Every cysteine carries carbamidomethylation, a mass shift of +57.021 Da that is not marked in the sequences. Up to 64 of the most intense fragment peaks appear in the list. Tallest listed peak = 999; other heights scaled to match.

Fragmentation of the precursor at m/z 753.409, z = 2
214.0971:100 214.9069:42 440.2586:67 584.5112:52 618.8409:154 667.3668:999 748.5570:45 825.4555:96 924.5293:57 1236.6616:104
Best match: TAPPGSAVGK[Lactyl]QPAPR
Chance of being right: 0.35
Next best: something unlisted (prob. 0.65)
Neutral mass: 1504.803 Da
Assigned peaks:
440.26	y4
825.46	y7
924.53	y8
1236.66	y12
618.84	y12++
667.37	y13++

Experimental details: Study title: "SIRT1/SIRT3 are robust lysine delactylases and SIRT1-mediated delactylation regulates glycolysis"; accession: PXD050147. Origin (species): Homo sapiens. Sample details: strain: HepG2; material: cells; health: hepatoblastoma; genotype: SIRT1 knockout; extract: lysine lactylation peptide enrichment (pan anti-Kla). Digestion was done with trypsin. The spectra come from Q Exactive HF, and fragmentation was by HCD.